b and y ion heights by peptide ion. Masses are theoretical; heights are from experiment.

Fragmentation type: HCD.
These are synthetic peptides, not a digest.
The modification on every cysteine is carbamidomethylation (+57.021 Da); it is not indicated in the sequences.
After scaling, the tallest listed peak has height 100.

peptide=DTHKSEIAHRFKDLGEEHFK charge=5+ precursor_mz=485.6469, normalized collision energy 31
147.113 : 46 y1 | 216.124 : 12 y3 2+
217.082 : 24 b2 | 241.622 : 2 b4 2+
271.136 : 3 b7 3+ | 280.645 : 12 y4 2+
285.138 : 14 b5 2+ | 294.181 : 42 y2
345.166 : 3 y5 2+ | 349.659 : 9 b6 2+
354.141 : 11 b3 | 368.189 : 1 y9 3+
373.677 : 12 y6 2+ | 392.535 : 1 b10 3+
406.201 : 7 b7 2+ | 417.212 : 2 y10 3+
430.219 : 15 y7 2+ | 431.240 : 23 y3
441.719 : 2 b8 2+ | 469.246 : 6 y11 3+
482.236 : 100 b4 | 484.257 : 6 b12 3+
487.733 : 4 y8 2+ | 510.249 : 5 b9 2+
514.932 : 34 y12 3+ | 522.599 : 12 b13 3+
538.611 : 51 y13 3+ | 560.283 : 20 y4
576.306 : 23 y14 3+ | 619.320 : 4 y15 3+
622.315 : 10 b16 3+ | 625.314 : 5 y10 2+
648.331 : 12 y16 3+ | 665.329 : 7 b17 3+
689.325 : 8 y5 | 691.029 : 4 y17 3+
698.310 : 10 b6 | 703.365 : 3 y11 2+
746.347 : 22 y6 | 771.894 : 4 y12 2+
807.413 : 5 y13 2+ | 811.394 : 4 b7
859.431 : 6 y7 | 974.458 : 3 y8

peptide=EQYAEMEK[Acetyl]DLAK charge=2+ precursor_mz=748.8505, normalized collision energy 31
147.113 : 19 y1 | 218.150 : 21 y2
258.108 : 71 b2 | 331.234 : 21 y3
421.172 : 12 b3 | 438.728 : 4 y7 2+
446.261 : 32 y4 | 492.209 : 3 b4
616.366 : 42 y5 | 620.300 : 1 y10 2+
621.251 : 3 b5 | 745.409 : 55 y6
876.450 : 100 y7 | 1005.492 : 92 y8
1076.529 : 91 y9 | 1239.593 : 87 y10

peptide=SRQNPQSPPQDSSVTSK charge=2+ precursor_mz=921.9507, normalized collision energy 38
147.113 : 20 y1 | 234.145 : 35 y2
244.140 : 7 b2 | 335.193 : 47 y3
372.199 : 5 b3 | 434.261 : 8 y4
448.223 : 4 b8 2+ | 486.242 : 37 b4
496.749 : 2 b9 2+ | 521.293 : 7 y5
583.295 : 3 b5 | 608.325 : 18 y6
618.292 : 3 b11 2+ | 661.808 : 5 b12 2+
705.324 : 4 b13 2+ | 711.353 : 38 b6
723.352 : 7 y7 | 798.385 : 100 b7
805.382 : 1 b15 2+ | 851.411 : 3 y8
878.435 : 1 y16 2+ | 895.438 : 6 b8
948.463 : 10 y9 | 1045.516 : 36 y10
1120.549 : 8 b10 | 1132.548 : 6 y11
1235.576 : 27 b11 | 1322.608 : 4 b12
1357.659 : 4 y13 | 1409.640 : 7 b13
1508.709 : 4 b14

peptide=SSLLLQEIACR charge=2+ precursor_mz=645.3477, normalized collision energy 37
175.071 : 9 b2 | 175.119 : 25 y1
288.155 : 40 b3 | 335.150 : 12 y2
401.239 : 15 b4 | 406.187 : 22 y3
514.324 : 2 b5 | 519.271 : 31 y4
648.313 : 41 y5 | 776.372 : 82 y6
889.456 : 100 y7 | 1002.540 : 36 y8
1115.624 : 4 y9

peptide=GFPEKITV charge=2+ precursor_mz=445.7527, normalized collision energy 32
118.086 : 63 y1 | 205.097 : 26 b2
219.134 : 68 y2 | 332.218 : 2 y3
343.708 : 100 y6 2+ | 387.213 : 4 b7 2+
431.193 : 7 b4 | 460.313 : 17 y4
559.287 : 5 b5 | 589.356 : 19 y5
672.372 : 14 b6 | 686.408 : 23 y6
773.419 : 8 b7

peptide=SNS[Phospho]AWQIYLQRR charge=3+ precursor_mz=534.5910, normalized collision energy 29
175.119 : 6 y1 | 202.082 : 18 b2
286.685 : 3 y4 2+ | 368.217 : 10 y5 2+
369.081 : 2 b3 | 424.759 : 17 y6 2+
488.788 : 59 y7 2+ | 581.828 : 100 y8 2+
617.346 : 51 y9 2+ | 700.845 : 27 y10 2+
735.426 : 2 y5 | 757.867 : 1 y11 2+

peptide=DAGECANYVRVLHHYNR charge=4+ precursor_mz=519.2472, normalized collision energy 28
175.119 : 4 y1 | 187.071 : 29 b2
244.093 : 5 b3 | 295.146 : 10 y4 2+
363.675 : 5 y5 2+ | 452.225 : 5 y3
452.914 : 3 y10 3+ | 490.929 : 6 y11 3+
514.608 : 18 y12 3+ | 547.802 : 2 y8 2+
567.951 : 64 y13 3+ | 589.284 : 9 y4
597.336 : 5 y9 2+ | 610.965 : 12 y14 3+
629.973 : 100 y15 3+ | 678.868 : 9 y10 2+
726.343 : 8 y5 | 735.889 : 18 y11 2+
771.408 : 19 y12 2+ | 851.423 : 22 y13 2+

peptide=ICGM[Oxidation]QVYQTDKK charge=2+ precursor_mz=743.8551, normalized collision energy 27
147.113 : 10 y1 | 274.122 : 39 b2
275.208 : 38 y2 | 331.143 : 15 b3
390.235 : 9 y3 | 478.179 : 10 b4
491.282 : 17 y4 | 578.787 : 3 y9 2+
606.237 : 8 b5 | 607.298 : 26 y10 2+
619.341 : 15 y5 | 687.313 : 100 y11 2+
705.306 : 13 b6 | 782.404 : 53 y6
868.369 : 8 b7 | 881.473 : 23 y7
996.428 : 6 b8 | 1009.531 : 25 y8
1156.567 : 6 y9 | 1212.502 : 10 b10
1213.588 : 68 y10 | 1373.619 : 6 y11

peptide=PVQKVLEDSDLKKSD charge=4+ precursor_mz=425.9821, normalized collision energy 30
134.045 : 7 y1 | 197.128 : 14 b2
221.077 : 6 y2 | 227.145 : 1 b4 2+
276.679 : 7 b5 2+ | 295.679 : 100 y5 2+
325.187 : 15 b3 | 333.221 : 2 b6 2+
349.172 : 21 y3 | 353.193 : 4 y6 2+
396.709 : 17 y7 2+ | 453.282 : 9 b4
454.222 : 8 y8 2+ | 459.580 : 2 y12 3+
477.267 : 37 y4 | 498.772 : 2 b9 2+
502.267 : 4 y13 3+ | 518.743 : 18 y9 2+
523.294 : 2 b14 3+ | 535.289 : 15 y14 3+
552.350 : 6 b5 | 556.285 : 13 b10 2+
575.285 : 28 y10 2+ | 590.351 : 7 y5
624.820 : 9 y11 2+ | 665.434 : 2 b6
688.867 : 11 y12 2+ | 705.378 : 4 y6
752.896 : 2 y13 2+ | 792.410 : 6 y7
907.437 : 7 y8 | 1036.479 : 3 y9

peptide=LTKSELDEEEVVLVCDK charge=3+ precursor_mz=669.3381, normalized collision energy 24
147.113 : 13 y1 | 215.139 : 11 b2
261.123 : 3 y4 2+ | 262.140 : 6 y2
317.665 : 4 y5 2+ | 367.199 : 12 y6 2+
394.213 : 4 b7 2+ | 416.733 : 6 y7 2+
422.170 : 35 y3 | 458.735 : 3 b8 2+
521.239 : 69 y4 | 523.256 : 16 b9 2+
559.309 : 7 b5 | 587.777 : 44 b10 2+
634.323 : 100 y5 | 637.312 : 38 b11 2+
672.393 : 8 b6 | 686.846 : 15 b12 2+
733.391 : 97 y6 | 743.388 : 7 b13 2+
787.420 : 15 b7 | 832.460 : 41 y7
872.937 : 4 b15 2+ | 916.462 : 14 b8
930.451 : 5 b16 2+ | 946.961 : 4 y16 2+
961.502 : 20 y8 | 1045.505 : 16 b9
1090.545 : 7 y9 | 1174.547 : 35 b10
1273.616 : 20 b11 | 1372.684 : 6 b12

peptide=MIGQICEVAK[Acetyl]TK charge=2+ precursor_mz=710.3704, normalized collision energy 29
147.113 : 8 y1 | 245.132 : 38 b2
248.160 : 13 y2 | 302.153 : 9 b3
418.266 : 19 y3 | 430.212 : 26 b4
439.226 : 4 y7 2+ | 489.303 : 31 y4
495.768 : 9 y8 2+ | 543.296 : 9 b5
559.797 : 2 y9 2+ | 588.372 : 15 y5
644.850 : 10 y11 2+ | 717.414 : 23 y6
877.445 : 100 y7 | 990.529 : 63 y8
1118.587 : 8 y9 | 1175.609 : 92 y10
1288.693 : 4 y11